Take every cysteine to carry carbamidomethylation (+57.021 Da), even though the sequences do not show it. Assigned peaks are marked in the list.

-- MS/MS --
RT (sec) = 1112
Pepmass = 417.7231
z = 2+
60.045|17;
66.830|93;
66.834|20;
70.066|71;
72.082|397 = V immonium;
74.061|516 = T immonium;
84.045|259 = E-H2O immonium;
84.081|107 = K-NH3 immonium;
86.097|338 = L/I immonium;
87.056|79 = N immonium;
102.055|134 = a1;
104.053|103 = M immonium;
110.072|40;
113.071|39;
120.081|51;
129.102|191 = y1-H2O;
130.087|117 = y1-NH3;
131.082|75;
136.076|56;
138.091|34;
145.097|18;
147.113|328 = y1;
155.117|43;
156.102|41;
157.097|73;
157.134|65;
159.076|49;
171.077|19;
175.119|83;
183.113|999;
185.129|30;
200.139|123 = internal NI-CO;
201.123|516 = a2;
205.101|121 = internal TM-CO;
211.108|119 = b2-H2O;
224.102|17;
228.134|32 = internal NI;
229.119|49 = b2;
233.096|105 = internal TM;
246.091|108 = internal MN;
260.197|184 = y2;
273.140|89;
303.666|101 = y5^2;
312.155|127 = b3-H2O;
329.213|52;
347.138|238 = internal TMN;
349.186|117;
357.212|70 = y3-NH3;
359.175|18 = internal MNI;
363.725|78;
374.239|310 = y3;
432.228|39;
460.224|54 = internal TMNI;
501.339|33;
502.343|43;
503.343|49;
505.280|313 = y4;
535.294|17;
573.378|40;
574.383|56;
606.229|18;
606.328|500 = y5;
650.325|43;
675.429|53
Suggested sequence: EVTMNIK
Match confidence: firm, 99%
Other possibilities: none found
Chemical formula: C35H63N9O12S
Monoisotopic mass: 833.4317 Da
Mass error: -0.1 ppm
Explained intensity: 68%
Backbone bonds with an ion: 5 of 6
From protein: Small ribosomal subunit protein uS13 (rpsM, Q1D751)
Organism: Myxococcus xanthus

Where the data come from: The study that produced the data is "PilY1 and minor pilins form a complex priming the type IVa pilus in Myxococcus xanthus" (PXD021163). organism=Myxococcus xanthus DK 1622. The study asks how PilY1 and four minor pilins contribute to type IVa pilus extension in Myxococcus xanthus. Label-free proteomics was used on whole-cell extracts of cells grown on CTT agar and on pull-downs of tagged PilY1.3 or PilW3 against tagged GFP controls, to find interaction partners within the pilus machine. The sample: strain: DK1622 derivative. The digest was prepared with trypsin. MS instrument: Q Exactive.